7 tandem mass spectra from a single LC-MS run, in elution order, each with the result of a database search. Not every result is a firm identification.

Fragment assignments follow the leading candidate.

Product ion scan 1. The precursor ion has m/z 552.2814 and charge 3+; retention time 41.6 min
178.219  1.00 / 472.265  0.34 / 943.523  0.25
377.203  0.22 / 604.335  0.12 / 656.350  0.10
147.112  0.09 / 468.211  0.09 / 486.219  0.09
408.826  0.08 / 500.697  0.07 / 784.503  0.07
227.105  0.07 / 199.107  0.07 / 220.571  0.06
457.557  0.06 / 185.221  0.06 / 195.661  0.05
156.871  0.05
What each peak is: 147.112 y1+ +K, 604.335 y5+, 943.523 y7+ +PK(+114.04), 472.265 y7++, 199.107 b2+ +TP, 486.219 b5+ +EAS, 468.211 b5-H2O+
Match: TPEASPEPK(+114.04)DQTLK
Estimated probability: 0.90
Modified residues: a diglycine remnant of ubiquitin on K9
Formula: C70H115N19O27
Calculated monoisotopic mass: 1653.8210 Da
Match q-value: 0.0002
Source protein: 26S proteasome non-ATPase regulatory subunit 1 (PSMD1, Q99460)

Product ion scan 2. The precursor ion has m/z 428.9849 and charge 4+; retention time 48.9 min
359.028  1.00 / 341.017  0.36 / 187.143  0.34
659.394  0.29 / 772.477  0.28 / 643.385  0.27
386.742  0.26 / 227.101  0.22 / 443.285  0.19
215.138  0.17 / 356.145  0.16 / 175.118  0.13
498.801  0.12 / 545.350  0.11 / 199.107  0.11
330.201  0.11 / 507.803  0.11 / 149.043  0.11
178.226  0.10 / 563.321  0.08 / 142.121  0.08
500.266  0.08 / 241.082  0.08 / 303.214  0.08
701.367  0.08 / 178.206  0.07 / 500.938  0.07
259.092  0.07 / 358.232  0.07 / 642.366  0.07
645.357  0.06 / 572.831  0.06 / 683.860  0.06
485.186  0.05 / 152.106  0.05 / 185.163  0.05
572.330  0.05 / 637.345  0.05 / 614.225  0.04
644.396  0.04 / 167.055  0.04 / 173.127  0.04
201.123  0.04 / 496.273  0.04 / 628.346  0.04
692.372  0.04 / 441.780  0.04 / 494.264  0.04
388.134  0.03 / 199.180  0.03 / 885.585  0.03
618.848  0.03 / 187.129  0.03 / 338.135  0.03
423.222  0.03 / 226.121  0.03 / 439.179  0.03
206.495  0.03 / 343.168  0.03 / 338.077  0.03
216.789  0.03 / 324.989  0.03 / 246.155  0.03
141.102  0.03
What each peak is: 175.118 y1+ +R, 303.214 y2+ +K, 545.350 y3+ +K(+114.04), 659.394 y4+ +N, 330.201 y4++, 772.477 y5+ +L, 386.742 y5++, 443.285 y6++ +I, 507.803 y7++ +E, 572.330 y8++ +E, 701.367 y10++ +EE, 500.266 y11+++ +P, 215.138 b2+ +LT, 642.366 y4-NH3+, 498.801 y7-H2O++, 563.321 y8-H2O++, 692.372 y10-H2O++, 423.222 b4-H2O+, 187.143 a2+, 199.107 int TP, 227.101 int PE, 241.082 int EE-H2O, 259.092 int EE, 338.135 int PEE-H2O, 356.145 int PEE, 388.134 int EEE, 485.186 int PEEE, 614.225 int PEEEE, 572.831 y8++ 13C
Match: LTPEEEEILNK(+114.04)KR
Estimated probability: 0.95
Modified residues: a diglycine remnant of ubiquitin on K11
Formula: C73H125N21O26
Calculated monoisotopic mass: 1711.9105 Da
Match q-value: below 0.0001
Source protein: Small ribosomal subunit protein eS8 (RPS8, P62241)

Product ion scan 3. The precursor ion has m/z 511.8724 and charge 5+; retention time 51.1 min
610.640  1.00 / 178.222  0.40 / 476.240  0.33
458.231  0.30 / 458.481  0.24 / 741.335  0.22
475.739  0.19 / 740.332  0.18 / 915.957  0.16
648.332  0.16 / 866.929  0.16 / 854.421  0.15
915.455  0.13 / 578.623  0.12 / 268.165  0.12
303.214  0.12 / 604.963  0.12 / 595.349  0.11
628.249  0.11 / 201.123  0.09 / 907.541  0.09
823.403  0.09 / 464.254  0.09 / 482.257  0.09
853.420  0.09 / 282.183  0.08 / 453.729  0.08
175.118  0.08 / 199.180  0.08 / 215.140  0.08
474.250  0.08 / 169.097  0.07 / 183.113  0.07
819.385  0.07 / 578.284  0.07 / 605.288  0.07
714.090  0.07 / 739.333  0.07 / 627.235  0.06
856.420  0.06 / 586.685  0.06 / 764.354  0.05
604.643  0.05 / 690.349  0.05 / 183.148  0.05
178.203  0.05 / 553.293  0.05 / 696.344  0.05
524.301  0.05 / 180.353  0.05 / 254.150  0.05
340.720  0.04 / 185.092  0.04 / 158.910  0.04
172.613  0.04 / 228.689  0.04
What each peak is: 175.118 y1+ +R, 303.214 y2+ +K, 690.349 y5+ +EEE, 819.385 y6+ +E, 474.250 y7++ +K, 823.403 y12++, 866.929 y13++ +S, 578.284 y13+++, 915.455 y14++ +P, 610.640 y14+++, 648.332 y15+++ +L, 482.257 b5-H2O+, 595.349 b6-H2O+, 201.123 a2+, 578.623 y13+++ 13C, 915.957 y14++ 13C
Match: EVVATLLPSAK(+114.04)EQQKEEEEKR
Estimated probability: 0.60
Other candidates: EVVATLLPSAKEQQK(+114.04)EEEEKR - 0.25
Source protein: Motile sperm domain-containing protein 1 (MOSPD1, Q9UJG1)

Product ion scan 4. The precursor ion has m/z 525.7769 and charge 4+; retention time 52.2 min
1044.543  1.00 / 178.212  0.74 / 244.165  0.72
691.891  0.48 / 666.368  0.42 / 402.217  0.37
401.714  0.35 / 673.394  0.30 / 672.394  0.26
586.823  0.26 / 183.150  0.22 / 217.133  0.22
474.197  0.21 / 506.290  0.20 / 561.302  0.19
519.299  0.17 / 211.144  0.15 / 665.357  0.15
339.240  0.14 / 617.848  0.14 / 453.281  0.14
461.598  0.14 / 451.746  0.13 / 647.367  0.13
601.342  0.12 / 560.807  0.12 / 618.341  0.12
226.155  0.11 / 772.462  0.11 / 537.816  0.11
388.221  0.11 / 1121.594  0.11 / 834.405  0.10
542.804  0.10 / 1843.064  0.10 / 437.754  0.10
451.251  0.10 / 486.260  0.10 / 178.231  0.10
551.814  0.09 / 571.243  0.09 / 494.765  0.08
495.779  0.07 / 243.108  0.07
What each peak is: 618.341 y4+, 834.405 y6+ +SE, 1044.543 y8+ +PL, 586.823 y9++ +K, 691.891 y11++ +PI, 461.598 y11+++, 474.197 b5+, 571.243 b6+ +P, 339.240 int PIK
Match: SGSNQPFPIKPLSESK(+114.04)NR
Estimated probability: 0.90
Modified residues: a diglycine remnant of ubiquitin on K16
Formula: C90H146N28O30
Calculated monoisotopic mass: 2099.0760 Da
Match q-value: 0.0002
Source protein: Palmitoyltransferase ZDHHC20 (ZDHHC20, Q5W0Z9)

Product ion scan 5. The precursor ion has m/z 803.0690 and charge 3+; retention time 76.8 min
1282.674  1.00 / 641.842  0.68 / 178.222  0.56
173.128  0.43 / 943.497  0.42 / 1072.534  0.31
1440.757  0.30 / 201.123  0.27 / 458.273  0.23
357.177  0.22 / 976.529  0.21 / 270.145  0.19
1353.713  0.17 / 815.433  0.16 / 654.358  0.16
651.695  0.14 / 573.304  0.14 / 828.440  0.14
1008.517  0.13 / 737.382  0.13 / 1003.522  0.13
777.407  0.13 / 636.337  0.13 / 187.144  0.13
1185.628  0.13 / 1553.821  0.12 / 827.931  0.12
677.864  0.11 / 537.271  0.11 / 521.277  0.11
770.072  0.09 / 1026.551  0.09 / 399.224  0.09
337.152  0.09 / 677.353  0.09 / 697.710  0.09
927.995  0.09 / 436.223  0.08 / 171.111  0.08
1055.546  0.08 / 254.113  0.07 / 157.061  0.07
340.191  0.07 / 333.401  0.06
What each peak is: 1072.534 b8+, 1185.628 b9+ +L, 1282.674 b10+ +P, 641.842 b10++, 1353.713 b11+ +A, 677.353 b11++, 1553.821 b13+ +LS, 777.407 b13++
Match: EK(+114.04)RAWEASLPALSDTSQFEK
Estimated probability: 0.55

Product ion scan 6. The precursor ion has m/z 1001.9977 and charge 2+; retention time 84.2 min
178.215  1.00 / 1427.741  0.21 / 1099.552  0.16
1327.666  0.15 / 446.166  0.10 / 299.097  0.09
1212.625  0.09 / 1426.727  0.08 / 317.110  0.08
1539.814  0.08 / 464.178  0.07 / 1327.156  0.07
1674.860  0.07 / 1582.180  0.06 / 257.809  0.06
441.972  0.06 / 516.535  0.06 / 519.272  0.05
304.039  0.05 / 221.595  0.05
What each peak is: 1099.552 y8+, 1212.625 y9+ +L, 1327.666 y10+ +D, 1426.727 y11+ +V, 1539.814 y12+ +I, 317.110 b3+ +NDS, 464.178 b4+ +F, 299.097 b3-H2O+, 446.166 b4-H2O+
Match: NDSFIVDLFQGQYK(+114.04)SK
Estimated probability: 0.90
Modified residues: a diglycine remnant of ubiquitin on K14
Formula: C90H135N23O29
Calculated monoisotopic mass: 2001.9796 Da
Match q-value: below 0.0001
Source protein: Ubiquitin carboxyl-terminal hydrolase 19 (USP19, O94966)

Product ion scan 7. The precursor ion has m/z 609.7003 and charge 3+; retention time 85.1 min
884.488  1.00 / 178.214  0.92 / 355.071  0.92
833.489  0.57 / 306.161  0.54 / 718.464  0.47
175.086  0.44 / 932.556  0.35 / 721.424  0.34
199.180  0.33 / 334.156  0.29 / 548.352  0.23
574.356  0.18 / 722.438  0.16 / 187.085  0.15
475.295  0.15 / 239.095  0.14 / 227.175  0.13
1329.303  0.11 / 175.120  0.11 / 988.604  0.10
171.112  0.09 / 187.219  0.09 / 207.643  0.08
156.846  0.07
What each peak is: 175.120 y1+ +R, 548.352 y4+ +FLL, 718.464 y6+ +GL, 833.489 y7+ +D, 932.556 y8+ +V, 227.175 b2+ +II, 199.180 a2+
Match: IIK(+114.04)QQGLVDGLFLLR
Estimated probability: 0.90
Modified residues: a diglycine remnant of ubiquitin on K3
Formula: C84H143N23O22
Calculated monoisotopic mass: 1826.0778 Da
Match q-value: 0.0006
Source protein: Growth factor receptor-bound protein 10 (GRB10, Q13322)

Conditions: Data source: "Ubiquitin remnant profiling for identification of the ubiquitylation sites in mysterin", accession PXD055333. Sample organism: Homo sapiens. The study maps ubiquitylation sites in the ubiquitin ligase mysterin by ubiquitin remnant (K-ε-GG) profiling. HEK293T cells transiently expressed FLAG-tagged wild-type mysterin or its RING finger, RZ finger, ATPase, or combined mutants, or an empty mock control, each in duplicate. Conditions of this sample: strain: HEK293T; material: cells; genotype: mysterin wild type overexpression; extract: K-ε-GG ubiquitin remnant peptide enrichment. The protease here was trypsin. Fragment spectra were generated by HCD and measured on Orbitrap Fusion Lumos.